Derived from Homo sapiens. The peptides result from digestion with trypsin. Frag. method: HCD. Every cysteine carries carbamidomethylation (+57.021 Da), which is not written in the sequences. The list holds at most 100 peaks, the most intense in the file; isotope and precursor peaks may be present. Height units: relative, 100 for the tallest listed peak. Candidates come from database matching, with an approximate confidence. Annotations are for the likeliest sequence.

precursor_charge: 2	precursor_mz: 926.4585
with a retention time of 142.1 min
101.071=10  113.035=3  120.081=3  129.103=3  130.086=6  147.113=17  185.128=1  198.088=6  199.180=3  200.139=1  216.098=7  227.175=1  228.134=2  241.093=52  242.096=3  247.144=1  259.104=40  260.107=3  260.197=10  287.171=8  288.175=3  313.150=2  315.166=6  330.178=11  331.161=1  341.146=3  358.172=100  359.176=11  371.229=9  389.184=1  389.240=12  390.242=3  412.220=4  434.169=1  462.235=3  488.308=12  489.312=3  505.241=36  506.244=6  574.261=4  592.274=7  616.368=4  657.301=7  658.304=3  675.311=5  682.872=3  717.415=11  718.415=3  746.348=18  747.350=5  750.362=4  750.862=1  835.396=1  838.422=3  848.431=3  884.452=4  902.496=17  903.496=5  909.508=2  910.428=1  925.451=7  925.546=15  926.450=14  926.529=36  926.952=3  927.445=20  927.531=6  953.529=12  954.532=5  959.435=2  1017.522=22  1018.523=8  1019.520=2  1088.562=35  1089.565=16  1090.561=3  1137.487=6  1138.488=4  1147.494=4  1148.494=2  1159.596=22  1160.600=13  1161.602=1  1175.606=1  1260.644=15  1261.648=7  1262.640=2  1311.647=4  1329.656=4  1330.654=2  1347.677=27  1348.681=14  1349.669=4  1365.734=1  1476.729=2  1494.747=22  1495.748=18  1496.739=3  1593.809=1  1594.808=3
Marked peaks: 147.113 [y1 +K], 260.197 [y2 +I], 389.240 [y3 +E], 488.308 [y4 +V], 616.368 [y5 +Q], 717.415 [y6 +T], 902.496 [y8 +GQ], 1017.522 [y9 +D], 1088.562 [y10 +A], 1159.596 [y11 +A], 1260.644 [y12 +T], 1347.677 [y13 +S], 1494.747 [y14 +F], 1593.809 [y15 +V], 259.104 [b2 +(carb)-SQ], 358.172 [b3 +V], 505.241 [b4 +F], 592.274 [b5 +S], 835.396 [b8 +TAA], 129.103 [y1-H2O], 130.086 [y1-NH3], 371.229 [y3-H2O], 1329.656 [y13-H2O], 1476.729 [y14-H2O], 241.093 [b2-H2O], 341.146 [b3-NH3], 574.261 [b5-H2O], 675.311 [b6-H2O], 746.348 [b7-H2O], 330.178 [a3], 200.139 [internal-QV-CO], 228.134 [internal-QV], 247.144 [internal-VF], 331.161 [internal-STAA], 462.235 [internal-QVFS], 101.071 [immonium Q], 120.081 [immonium F], 242.096 [b2-H2O isotope], 260.107 [b2 isotope], 359.176 [b3 isotope], 390.242 [y3 isotope], 489.312 [y4 isotope], 506.244 [b4 isotope], 718.415 [y6 isotope], 747.350 [b7-H2O isotope], 903.496 [y8 isotope], 1018.523 [y9 isotope], 1019.520 [y9 2nd isotope], 1089.565 [y10 isotope], 1090.561 [y10 2nd isotope], 1160.600 [y11 isotope], 1161.602 [y11 2nd isotope], 1261.648 [y12 isotope], 1330.654 [y13-H2O isotope], 1348.681 [y13 isotope], 1495.748 [y14 isotope]
Suggested sequence: (carb)-SQVFSTAADGQTQVEIK
Certainty: secure, 99%
Modifications: carbamylation on the N-terminus | Monoisotopic mass: 1850.9010 Da | Explained intensity: 74% | Bond coverage: 14 of 16 | Species: Homo sapiens | Precursor neutral mass: 1850.902 Da | Order not fixed by the main ion series: S1-Q2, G10-Q11